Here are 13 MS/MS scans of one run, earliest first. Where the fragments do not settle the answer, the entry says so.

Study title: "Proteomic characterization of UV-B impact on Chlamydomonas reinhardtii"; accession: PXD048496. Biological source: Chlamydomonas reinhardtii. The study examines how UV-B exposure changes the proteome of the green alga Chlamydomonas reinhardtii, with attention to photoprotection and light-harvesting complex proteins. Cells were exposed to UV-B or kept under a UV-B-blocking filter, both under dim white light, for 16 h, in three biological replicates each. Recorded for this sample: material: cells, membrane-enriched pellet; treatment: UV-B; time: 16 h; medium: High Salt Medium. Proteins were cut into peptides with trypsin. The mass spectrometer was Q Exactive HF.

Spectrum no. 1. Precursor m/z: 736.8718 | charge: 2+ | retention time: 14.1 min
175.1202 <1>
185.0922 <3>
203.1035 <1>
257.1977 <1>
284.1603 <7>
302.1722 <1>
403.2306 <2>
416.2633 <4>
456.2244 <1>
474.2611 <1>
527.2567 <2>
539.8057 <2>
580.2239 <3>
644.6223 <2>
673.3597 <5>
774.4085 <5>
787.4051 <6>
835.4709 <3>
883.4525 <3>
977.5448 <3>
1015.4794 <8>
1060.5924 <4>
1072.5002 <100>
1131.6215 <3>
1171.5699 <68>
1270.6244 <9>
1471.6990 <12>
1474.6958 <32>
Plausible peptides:
1. TTVVGD[Dehydrated]GSTAADVAAR, 0.65
2. TTVVGDGS[Dehydrated]TAADVAAR, 0.20
Localization is not certain.
Observed mass: 1471.729 Da
What each peak is for the leading candidate: {"y1": 175.1202, "b2-H2O": 185.0922, "b2": 203.1035, "b3-H2O": 284.1603, "b3": 302.1722, "y4": 416.2633, "y7": 673.3597, "y8": 774.4085, "y11": 1015.4794, "y12": 1072.5002, "y13": 1171.5699, "y14": 1270.6244}

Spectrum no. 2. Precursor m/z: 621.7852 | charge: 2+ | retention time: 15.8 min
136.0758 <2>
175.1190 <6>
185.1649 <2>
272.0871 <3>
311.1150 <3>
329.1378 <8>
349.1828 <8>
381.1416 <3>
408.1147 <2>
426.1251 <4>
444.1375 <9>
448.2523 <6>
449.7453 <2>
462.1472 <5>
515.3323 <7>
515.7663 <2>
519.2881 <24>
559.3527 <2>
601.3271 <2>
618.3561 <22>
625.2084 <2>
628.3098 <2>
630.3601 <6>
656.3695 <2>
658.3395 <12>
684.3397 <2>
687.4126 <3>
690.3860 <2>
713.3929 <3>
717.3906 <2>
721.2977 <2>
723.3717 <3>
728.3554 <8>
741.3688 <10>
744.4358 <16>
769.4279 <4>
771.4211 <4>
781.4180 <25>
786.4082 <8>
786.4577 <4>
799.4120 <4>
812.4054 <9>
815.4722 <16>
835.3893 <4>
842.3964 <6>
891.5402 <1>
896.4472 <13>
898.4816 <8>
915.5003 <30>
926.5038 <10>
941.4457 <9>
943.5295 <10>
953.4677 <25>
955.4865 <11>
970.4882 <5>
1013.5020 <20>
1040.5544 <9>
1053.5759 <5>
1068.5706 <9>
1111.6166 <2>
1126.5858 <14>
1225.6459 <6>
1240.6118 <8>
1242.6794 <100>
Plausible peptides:
1. [Formyl]-SSSGDYVAVSSR, 0.85
Mass error: +2.8 ppm; Bonds covered: 8 of 11; Source protein: Photosystem II stability/assembly factor (CHLRE_06g273700v5, A0A2K3DNI1); Location: 251-262; Observed mass: 1241.556 Da
What each peak is: {"imm Y": 136.0758, "y1": 175.1190, "b3-H2O": 272.0871, "y3": 349.1828, "b5-H2O": 444.1375, "y4": 448.2523, "b5": 462.1472, "y5": 519.2881, "y6-NH3": 601.3271, "y6": 618.3561, "b6": 625.2084, "y7": 781.4180, "y8": 896.4472, "y9": 953.4677}

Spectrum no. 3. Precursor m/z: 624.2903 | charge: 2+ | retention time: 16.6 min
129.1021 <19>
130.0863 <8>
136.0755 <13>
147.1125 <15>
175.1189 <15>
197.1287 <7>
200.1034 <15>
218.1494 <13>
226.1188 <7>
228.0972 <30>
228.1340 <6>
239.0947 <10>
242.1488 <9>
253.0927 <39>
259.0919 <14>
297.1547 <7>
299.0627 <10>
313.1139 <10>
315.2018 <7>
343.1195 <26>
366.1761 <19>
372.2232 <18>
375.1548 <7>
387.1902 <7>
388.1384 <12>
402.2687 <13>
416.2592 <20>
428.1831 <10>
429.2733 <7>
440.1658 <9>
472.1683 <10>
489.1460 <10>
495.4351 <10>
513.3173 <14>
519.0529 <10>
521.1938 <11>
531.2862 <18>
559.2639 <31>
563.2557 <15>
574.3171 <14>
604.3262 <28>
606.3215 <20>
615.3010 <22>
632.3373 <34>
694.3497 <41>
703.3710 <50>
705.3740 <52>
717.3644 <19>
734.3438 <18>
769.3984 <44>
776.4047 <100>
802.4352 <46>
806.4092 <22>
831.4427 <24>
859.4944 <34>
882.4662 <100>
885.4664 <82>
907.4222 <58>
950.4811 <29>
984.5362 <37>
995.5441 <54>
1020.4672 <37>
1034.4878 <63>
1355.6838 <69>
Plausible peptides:
1. [Formyl]-GAADEATSDALAK, 0.80
Observed mass: 1246.566 Da
What each peak is: {"y1-H2O": 129.1021, "y1-NH3": 130.0863, "y1": 147.1125, "a3": 200.1034, "y2": 218.1494, "b3": 228.0972, "b4": 343.1195, "y4": 402.2687, "b5": 472.1683, "y6": 604.3262, "y7": 705.3740, "y8": 776.4047, "y10": 1020.4672}

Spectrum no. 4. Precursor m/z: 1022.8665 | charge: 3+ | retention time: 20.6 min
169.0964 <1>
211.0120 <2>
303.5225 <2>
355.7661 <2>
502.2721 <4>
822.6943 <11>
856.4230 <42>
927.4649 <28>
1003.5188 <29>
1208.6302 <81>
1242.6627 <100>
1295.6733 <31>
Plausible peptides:
1. RPPVQPAGEAPAAPATSTASPALAPAAGAGQER selected as M+1, 0.60
Observed mass: 3065.578 Da (M+1 peak)
What each peak is: {"PA internal": 169.0964, "b10++": 502.2721, "y9": 856.4230, "y10": 927.4649, "b10": 1003.5188, "y13": 1208.6302, "b13": 1242.6627, "y14": 1295.6733}

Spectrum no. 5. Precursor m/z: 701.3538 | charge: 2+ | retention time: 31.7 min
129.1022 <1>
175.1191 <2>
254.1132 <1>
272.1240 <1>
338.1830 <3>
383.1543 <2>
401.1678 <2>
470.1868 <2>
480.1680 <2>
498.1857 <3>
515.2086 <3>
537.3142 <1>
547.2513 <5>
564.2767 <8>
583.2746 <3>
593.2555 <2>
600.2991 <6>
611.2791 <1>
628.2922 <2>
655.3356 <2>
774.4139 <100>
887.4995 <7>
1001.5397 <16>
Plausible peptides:
1. [Formyl]-KDENIPLPEYR, 0.75
Observed mass: 1400.693 Da
What each peak is: {"a1": 129.1022, "y1": 175.1191, "b2-H2O": 254.1132, "b2": 272.1240, "y2": 338.1830, "b3-H2O": 383.1543, "b3": 401.1678, "b4-NH3": 498.1857, "b4": 515.2086, "y4-NH3": 547.2513, "y4": 564.2767, "a5": 600.2991, "b5": 628.2922, "y6": 774.4139, "y7": 887.4995, "y8": 1001.5397}

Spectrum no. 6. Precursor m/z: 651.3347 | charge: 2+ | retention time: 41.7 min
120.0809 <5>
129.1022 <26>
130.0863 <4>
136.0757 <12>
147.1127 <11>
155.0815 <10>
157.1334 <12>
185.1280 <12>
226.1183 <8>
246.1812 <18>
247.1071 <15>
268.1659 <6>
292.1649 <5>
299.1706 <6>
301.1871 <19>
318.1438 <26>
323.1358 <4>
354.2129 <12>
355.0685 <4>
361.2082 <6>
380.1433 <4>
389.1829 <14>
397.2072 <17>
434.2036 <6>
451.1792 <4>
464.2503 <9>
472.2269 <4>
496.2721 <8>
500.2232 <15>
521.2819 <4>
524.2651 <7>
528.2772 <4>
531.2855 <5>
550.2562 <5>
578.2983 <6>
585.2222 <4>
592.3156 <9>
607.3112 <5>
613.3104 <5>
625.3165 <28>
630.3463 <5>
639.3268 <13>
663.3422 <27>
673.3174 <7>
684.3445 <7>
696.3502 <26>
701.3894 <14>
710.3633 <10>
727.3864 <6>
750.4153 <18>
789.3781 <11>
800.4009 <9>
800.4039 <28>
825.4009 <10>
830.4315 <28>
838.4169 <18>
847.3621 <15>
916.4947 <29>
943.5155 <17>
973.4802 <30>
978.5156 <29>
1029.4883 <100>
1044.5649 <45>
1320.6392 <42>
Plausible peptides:
1. [Formyl]-FAAAIHAQYPGK, 0.80
Observed mass: 1300.655 Da
What each peak is: {"imm F": 120.0809, "y1-H2O": 129.1022, "y1-NH3": 130.0863, "imm Y": 136.0757, "y1": 147.1127, "b2": 247.1071, "y3": 301.1871, "b3": 318.1438, "b4": 389.1829, "y4": 464.2503, "HAQY internal": 500.2232, "y10++": 528.2772, "y5": 592.3156, "b6": 639.3268, "y6": 663.3422, "b7": 710.3633, "y7": 800.4039, "b8": 838.4169}

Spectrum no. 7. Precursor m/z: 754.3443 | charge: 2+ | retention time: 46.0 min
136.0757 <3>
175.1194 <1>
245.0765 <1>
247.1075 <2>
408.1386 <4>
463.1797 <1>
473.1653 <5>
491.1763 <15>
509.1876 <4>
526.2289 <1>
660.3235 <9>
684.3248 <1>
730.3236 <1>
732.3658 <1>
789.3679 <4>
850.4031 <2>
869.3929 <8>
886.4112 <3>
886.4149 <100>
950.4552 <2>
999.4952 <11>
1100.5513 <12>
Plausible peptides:
1. [Formyl]-SEYTLPEGNQWR, 0.85
Mass error: +0.1 ppm; Bonds covered: 7 of 11; Source protein: AAA+ ATPase domain-containing protein (CHLRE_12g485800v5, A8IL08); Location: 121-132; Observed mass: 1506.674 Da
What each peak is: {"imm Y": 136.0757, "y1": 175.1194, "b2": 245.0765, "b3": 408.1386, "b4-H2O": 491.1763, "b4": 509.1876, "PEGNQ internal": 526.2289, "y5": 660.3235, "y6": 789.3679, "y7-NH3": 869.3929, "y7": 886.4149, "y8": 999.4952, "y9": 1100.5513}

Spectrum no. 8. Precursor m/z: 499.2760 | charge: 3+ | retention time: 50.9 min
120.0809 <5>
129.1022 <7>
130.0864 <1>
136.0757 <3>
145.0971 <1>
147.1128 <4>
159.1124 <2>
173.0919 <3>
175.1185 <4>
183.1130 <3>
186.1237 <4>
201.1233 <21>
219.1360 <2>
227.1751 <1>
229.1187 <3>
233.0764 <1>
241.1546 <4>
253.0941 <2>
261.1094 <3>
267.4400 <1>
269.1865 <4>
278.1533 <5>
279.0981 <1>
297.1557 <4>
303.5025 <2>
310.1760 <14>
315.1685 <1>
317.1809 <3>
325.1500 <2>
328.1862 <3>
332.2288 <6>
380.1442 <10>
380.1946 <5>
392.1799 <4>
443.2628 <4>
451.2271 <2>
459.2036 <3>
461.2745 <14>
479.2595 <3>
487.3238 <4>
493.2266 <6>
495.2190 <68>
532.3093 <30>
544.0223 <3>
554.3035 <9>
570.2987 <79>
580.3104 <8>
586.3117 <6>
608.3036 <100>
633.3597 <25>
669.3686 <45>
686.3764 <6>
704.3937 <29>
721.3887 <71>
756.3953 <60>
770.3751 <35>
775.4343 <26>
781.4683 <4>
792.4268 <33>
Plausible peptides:
1. [Formyl]-TLHDLLAATAEGKK, 0.85
Mass error: +1.3 ppm; Bonds covered: 10 of 13; Source protein: Elongation factor 3 (CHLRE_04g222700v5, A8ISZ1); Location: 352-365; Observed mass: 1494.806 Da
What each peak is: {"y1-H2O": 129.1022, "y1-NH3": 130.0864, "AT-CO internal": 145.0971, "y1": 147.1128, "AT internal": 173.0919, "GK internal": 186.1237, "DL-CO internal": 201.1233, "LL internal": 227.1751, "DL internal": 229.1187, "HD internal": 253.0941, "EGK-H2O internal": 297.1557, "EGK internal": 315.1685, "y6++": 317.1809, "y3": 332.2288, "b3": 380.1946, "y4-H2O": 443.2628, "y4": 461.2745, "LHDL internal": 479.2595, "b4": 495.2190, "y5": 532.3093, "a5": 580.3104, "b5": 608.3036, "y6": 633.3597, "y7-H2O": 686.3764, "y7": 704.3937, "b6": 721.3887, "y8": 775.4343, "b7": 792.4268}

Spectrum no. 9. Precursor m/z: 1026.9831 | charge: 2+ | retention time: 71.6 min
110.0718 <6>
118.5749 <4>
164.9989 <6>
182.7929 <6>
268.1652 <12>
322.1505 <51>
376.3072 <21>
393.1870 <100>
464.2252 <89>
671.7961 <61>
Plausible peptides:
1. [Formyl]-VHGAAWVAC[Carbamidomethyl]GALSAYNSYK, 0.40
Observed mass: 2051.952 Da
What each peak is: {"imm H": 110.0718, "b3": 322.1505, "b4": 393.1870, "b5": 464.2252}

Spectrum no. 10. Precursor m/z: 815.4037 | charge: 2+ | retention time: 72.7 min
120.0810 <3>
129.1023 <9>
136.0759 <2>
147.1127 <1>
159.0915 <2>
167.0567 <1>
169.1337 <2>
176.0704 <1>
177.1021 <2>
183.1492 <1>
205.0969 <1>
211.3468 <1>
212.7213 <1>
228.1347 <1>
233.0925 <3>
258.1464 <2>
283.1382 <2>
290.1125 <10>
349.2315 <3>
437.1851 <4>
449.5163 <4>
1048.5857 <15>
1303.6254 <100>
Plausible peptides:
1. [Formyl]-GFGFINFKDAESAAK, 0.35
Observed mass: 1628.793 Da
What each peak is: {"imm F": 120.0810, "y1-H2O": 129.1023, "y1": 147.1127, "a2": 205.0969, "b2": 233.0925, "b3": 290.1125, "b4": 437.1851}

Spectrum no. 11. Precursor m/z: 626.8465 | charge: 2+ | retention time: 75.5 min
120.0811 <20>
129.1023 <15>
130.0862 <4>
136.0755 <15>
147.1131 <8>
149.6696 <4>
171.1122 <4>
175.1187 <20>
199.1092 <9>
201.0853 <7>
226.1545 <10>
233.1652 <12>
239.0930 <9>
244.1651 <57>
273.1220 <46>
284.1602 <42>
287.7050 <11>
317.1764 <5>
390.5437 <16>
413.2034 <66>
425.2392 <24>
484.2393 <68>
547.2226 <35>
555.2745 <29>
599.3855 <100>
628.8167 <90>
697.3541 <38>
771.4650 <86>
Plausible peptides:
1. [Formyl]-LAAEAAAAAAAVPK, 0.90
Mass error: -3.1 ppm; Bonds covered: 7 of 13; Source protein: NAD(P)-binding domain-containing protein (CHLRE_06g269050v5, A0A2K3DN68); Location: 735-748; Observed mass: 1251.678 Da
What each peak is: {"y1-H2O": 129.1023, "y1-NH3": 130.0862, "y1": 147.1131, "y2-H2O": 226.1545, "y2": 244.1651, "b3": 284.1602, "b4": 413.2034, "b5": 484.2393, "b6": 555.2745, "b8": 697.3541}

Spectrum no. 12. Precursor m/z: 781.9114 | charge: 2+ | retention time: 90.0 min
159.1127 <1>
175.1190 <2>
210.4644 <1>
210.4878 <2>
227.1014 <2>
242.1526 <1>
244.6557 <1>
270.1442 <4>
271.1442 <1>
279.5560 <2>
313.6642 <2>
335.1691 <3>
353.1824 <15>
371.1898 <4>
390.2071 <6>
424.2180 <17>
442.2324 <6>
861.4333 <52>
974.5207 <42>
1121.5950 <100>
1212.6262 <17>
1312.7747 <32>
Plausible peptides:
1. [Formyl]-LQTAFLTQIESQR, 0.90
Mass error: -1.1 ppm; Bonds covered: 7 of 12; Source protein: Small ribosomal subunit protein uS3c (rps3, Q08365); Location: 571-583; Observed mass: 1561.808 Da
What each peak is: {"y1": 175.1190, "a2": 242.1526, "b2": 270.1442, "b3-H2O": 353.1824, "b3": 371.1898, "y3": 390.2071, "b4-H2O": 424.2180, "b4": 442.2324, "y7": 861.4333, "y8": 974.5207, "y9": 1121.5950}

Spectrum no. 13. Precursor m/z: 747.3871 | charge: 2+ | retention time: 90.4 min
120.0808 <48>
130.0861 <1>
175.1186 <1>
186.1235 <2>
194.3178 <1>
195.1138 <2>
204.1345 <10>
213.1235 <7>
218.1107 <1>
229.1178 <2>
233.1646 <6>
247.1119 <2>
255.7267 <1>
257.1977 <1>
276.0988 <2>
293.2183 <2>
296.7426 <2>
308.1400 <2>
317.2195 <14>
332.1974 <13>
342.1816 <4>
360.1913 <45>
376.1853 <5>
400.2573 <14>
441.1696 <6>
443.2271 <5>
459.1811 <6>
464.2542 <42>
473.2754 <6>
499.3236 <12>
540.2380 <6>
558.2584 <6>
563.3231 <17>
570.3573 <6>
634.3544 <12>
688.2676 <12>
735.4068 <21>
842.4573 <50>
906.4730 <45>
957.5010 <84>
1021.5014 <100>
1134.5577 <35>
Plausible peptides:
1. [Formyl]-IAFLDGNTAVM[Oxidation]LGK, 0.85
Mass error: +0.1 ppm; Bonds covered: 10 of 13; Observed mass: 1492.760 Da
What each peak is: {"imm F": 120.0808, "y1-NH3": 130.0861, "y2-H2O": 186.1235, "b2-H2O": 195.1138, "y2": 204.1345, "b2": 213.1235, "LD internal": 229.1178, "VM[Oxidation] internal": 247.1119, "y3": 317.2195, "a3": 332.1974, "b3-H2O": 342.1816, "b3": 360.1913, "FLD internal": 376.1853, "y4-CH4SO": 400.2573, "y4": 464.2542, "b4": 473.2754, "y5-CH4SO": 499.3236, "y5": 563.3231, "y6-CH4SO": 570.3573, "y6": 634.3544, "y7": 735.4068, "y9": 906.4730, "y10-CH4SO": 957.5010, "y10": 1021.5014}